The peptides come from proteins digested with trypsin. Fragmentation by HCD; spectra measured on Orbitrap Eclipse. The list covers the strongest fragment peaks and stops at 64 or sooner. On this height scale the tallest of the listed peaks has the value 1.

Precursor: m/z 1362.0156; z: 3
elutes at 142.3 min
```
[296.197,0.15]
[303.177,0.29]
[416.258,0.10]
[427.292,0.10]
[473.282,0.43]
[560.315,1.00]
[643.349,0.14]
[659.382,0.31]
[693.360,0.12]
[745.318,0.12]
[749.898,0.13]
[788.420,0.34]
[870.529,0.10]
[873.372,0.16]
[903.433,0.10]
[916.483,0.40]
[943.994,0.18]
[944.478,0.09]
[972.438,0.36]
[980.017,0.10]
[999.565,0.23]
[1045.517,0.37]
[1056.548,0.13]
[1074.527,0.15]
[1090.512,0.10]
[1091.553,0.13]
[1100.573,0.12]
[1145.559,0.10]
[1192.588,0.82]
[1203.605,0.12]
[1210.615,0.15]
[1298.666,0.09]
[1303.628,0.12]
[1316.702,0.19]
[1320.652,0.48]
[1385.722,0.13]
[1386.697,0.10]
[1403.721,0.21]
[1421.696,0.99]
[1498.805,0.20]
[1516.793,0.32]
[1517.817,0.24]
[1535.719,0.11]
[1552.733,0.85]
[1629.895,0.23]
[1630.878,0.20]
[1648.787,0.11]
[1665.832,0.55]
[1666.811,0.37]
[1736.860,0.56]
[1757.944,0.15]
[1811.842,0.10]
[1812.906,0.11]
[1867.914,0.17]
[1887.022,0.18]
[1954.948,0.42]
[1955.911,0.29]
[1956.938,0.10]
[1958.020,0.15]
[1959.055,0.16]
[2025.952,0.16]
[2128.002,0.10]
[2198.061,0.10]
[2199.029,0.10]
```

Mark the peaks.
296.197: b3-18 | 303.177: y2 | 416.258: y3 | 427.292: b4 | 473.282: y4 | 560.315: y5 | 659.382: y6 | 693.360: b13-18(2+) | 749.898: b14-18(2+) | 788.420: y7 | 870.529: b8 | 916.483: y8 | 943.994: b17(2+) | 999.565: b9 | 1045.517: y9 | 1056.548: b20-18(2+) | 1090.512: y20-18(2+) | 1100.573: b21-17(2+) | 1192.588: y10 | 1298.666: b12-18 | 1303.628: y11-17 | 1316.702: b12 | 1320.652: y11 | 1385.722: b13-18 | 1386.697: b13-17 | 1403.721: b13 | 1421.696: y12 | 1498.805: b14-18 | 1516.793: b14 | 1535.719: y13-17 | 1552.733: y13 | 1629.895: b15 | 1648.787: b30(2+) | 1665.832: y14 | 1736.860: y15 | 1757.944: b16 | 1867.914: y16 | 1887.022: b17 | 1954.948: y17 | 1958.020: b18 | 2025.952: y18 | 2198.061: y20

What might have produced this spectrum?
ISLISDKLESTESILQEATASMALMTQFEQEVSGLQR [confident]

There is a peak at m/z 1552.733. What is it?
The ion y13 accounts for m/z 1552.733: the last 13 residues (MTQFEQEVSGLQR), charge 1+.

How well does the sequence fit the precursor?
Calc. m/z 1362.0203, error -3.5 ppm.

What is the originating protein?
IKBKB interacting protein (Ikbip, G3I2N0), residues 90 to 126.